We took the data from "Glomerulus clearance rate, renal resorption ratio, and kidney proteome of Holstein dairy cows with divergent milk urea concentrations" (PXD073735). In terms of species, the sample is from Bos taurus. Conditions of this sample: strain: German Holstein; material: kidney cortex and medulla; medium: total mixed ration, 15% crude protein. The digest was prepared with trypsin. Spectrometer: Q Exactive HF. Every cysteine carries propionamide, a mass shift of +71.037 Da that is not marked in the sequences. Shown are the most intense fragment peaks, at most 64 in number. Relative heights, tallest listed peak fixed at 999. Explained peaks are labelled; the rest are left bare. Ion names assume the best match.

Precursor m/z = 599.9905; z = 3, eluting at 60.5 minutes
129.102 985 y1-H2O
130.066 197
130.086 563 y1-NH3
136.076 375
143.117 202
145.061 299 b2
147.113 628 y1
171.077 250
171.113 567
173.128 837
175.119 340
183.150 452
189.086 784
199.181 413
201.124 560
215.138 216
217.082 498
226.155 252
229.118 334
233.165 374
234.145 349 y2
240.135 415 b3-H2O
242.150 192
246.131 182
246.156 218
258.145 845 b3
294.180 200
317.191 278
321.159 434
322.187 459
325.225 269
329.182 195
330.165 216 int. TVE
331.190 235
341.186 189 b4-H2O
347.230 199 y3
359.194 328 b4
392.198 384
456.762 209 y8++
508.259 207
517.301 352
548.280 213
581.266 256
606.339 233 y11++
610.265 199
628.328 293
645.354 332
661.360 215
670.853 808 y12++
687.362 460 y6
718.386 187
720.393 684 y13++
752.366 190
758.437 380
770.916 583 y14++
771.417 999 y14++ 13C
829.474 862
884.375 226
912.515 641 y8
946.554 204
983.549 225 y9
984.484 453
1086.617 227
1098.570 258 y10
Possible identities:
  SGLTVELDAPKPQDLSK: 0.99
PTMs: none | Share of listed intensity explained: 41% | Bonds covered: 12 of 16 | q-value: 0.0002 | Specificity: one end was not made by the enzyme